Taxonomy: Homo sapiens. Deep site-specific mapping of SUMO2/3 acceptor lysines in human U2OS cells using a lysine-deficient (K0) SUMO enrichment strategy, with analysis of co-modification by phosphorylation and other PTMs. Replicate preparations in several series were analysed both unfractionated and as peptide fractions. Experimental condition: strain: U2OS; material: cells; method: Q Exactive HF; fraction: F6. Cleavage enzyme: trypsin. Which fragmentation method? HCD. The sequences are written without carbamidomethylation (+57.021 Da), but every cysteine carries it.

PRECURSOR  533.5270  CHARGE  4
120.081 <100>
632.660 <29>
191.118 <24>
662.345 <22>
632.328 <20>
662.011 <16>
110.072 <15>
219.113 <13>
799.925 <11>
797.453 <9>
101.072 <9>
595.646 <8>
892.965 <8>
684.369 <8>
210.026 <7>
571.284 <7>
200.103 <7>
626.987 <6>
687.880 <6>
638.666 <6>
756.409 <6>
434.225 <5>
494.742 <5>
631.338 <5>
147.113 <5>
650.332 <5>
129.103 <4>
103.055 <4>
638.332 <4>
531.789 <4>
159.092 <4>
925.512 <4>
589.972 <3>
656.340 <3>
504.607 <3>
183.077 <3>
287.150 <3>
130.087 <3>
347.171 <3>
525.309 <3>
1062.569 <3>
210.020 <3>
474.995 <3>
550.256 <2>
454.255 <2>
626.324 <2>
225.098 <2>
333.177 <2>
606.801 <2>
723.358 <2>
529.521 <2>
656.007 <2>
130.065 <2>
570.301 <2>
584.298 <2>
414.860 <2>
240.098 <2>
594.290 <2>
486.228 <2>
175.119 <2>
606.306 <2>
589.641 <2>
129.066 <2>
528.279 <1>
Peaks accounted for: y1 at 147.113, y3 at 333.177, y4 at 434.225, y5 at 571.284, y6 at 684.369, y7 at 797.453, y8 at 925.512, y9 at 1062.569, y9++ at 531.789, y11++ at 631.338, y12++ at 687.880, y13++ at 756.409, y13+++ at 504.607, y14++ at 799.925, y15++ at 892.965, y15+++ at 595.646, y16+++ at 638.332, y17+++ at 662.011, b2 at 219.113, b3 at 347.171, y1-H2O at 129.103, y1-NH3 at 130.087, y8-H2O++ at 454.255, a2 at 191.118, int(AQ) at 200.103, int(SH) at 225.098, Imm-Q at 101.072, Imm-H at 110.072, Imm-F at 120.081, Imm-W at 159.092, y16+++ M+1 at 638.666, y17+++ M+1 at 662.345
Best hit: FAQWSHLAQHQLLHTGEK
Match confidence: 99%
Matched intensity: 72%
Backbone bonds with an ion: 15 of 17
Neutral mass: 2130.079 Da
Residues the ladder does not order: A8-Q9, G16-E17